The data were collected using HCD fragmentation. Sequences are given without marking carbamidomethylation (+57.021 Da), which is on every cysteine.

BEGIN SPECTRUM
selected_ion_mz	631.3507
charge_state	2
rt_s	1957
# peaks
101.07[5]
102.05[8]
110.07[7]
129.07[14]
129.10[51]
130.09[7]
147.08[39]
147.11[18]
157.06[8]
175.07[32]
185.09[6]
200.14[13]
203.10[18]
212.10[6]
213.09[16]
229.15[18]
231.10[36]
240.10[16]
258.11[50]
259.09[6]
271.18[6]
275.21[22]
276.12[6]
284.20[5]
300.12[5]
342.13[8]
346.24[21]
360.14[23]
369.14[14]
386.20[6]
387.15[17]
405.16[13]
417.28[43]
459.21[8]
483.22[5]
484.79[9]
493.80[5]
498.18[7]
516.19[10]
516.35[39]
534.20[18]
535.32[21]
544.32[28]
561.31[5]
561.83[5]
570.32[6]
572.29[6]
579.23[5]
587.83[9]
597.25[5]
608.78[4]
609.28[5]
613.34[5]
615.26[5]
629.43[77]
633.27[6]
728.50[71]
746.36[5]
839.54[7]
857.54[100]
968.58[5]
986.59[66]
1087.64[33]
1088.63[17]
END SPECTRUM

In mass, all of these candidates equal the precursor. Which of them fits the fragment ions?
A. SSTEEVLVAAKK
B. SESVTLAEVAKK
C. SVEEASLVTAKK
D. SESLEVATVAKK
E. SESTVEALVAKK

The answer is A. Ion types: b and y; matched: 19 for A, 4 for B, 4 for C, 4 for D and 8 for E.

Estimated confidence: 0.99
Peaks accounted for: 147.11 (y1) | 275.21 (y2) | 346.24 (y3) | 417.28 (y4) | 516.35 (y5) | 629.43 (y6) | 728.50 (y7) | 857.54 (y8) | 986.59 (y9) | 493.80 (y9^2) | 1087.64 (y10) | 544.32 (y10^2) | 587.83 (y11^2) | 175.07 (b2) | 276.12 (b3) | 405.16 (b4) | 534.20 (b5) | 633.27 (b6) | 746.36 (b7) | 129.10 (y1-H2O) | 130.09 (y1-NH3) | 839.54 (y8-H2O) | 968.58 (y9-H2O) | 484.79 (y9-H2O^2) | 535.32 (y10-H2O^2) | 157.06 (b2-H2O) | 258.11 (b3-H2O) | 387.15 (b4-H2O) | 516.19 (b5-H2O) | 615.26 (b6-H2O) | 147.08 (a2) | 200.14 (internal-AK) | 203.10 (internal-TE-CO) | 213.09 (internal-TE-H2O) | 231.10 (internal-TE) | 259.09 (internal-EE) | 271.18 (internal-AAK) | 284.20 (internal-LVA) | 342.13 (internal-TEE-H2O) | 360.14 (internal-TEE) | 459.21 (internal-TEEV) | 102.05 (immonium E)